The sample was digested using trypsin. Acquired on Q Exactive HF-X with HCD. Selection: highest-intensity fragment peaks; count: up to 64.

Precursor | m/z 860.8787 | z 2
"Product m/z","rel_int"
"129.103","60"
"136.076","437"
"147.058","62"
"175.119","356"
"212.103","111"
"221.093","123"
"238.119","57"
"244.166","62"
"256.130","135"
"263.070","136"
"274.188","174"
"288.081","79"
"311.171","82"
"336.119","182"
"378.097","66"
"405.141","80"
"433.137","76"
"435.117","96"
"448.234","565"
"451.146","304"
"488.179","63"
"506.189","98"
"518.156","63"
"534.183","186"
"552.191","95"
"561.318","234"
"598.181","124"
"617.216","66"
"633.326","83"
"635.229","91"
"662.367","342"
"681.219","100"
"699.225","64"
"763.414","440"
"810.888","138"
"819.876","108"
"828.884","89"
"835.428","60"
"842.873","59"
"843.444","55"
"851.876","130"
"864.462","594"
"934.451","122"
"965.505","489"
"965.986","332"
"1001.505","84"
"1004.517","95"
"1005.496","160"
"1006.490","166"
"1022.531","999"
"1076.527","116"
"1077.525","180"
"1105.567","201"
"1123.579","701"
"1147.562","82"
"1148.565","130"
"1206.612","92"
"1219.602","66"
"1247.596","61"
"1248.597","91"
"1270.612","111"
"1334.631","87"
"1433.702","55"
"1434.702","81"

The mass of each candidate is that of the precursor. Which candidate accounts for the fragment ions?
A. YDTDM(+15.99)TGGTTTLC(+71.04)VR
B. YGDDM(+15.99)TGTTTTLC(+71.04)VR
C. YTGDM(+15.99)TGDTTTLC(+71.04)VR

B fits best.

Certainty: 90%
Fragment assignments:
136.076	imm(Y)
175.119	y1
221.093	b2
263.070	internal-DM(+15.99)
274.188	y2
288.081	internal-GDD
336.119	b3
378.097	internal-DDM(+15.99)
433.137	b4-H2O
435.117	internal-GDDM(+15.99)
448.234	y3
451.146	b4
534.183	b5-CH4SO
561.318	y4
598.181	b5
635.229	b6-CH4SO
662.367	y5
681.219	b6-H2O
699.225	b6
763.414	y6
828.884	parent-CH4SO^2+
851.876	parent-H2O^2+
864.462	y7
965.505	y8
1004.517	y9-H2O
1005.496	y9-NH3
1022.531	y9
1105.567	y10-H2O
1123.579	y10
1206.612	y11-CH4SO
1270.612	y11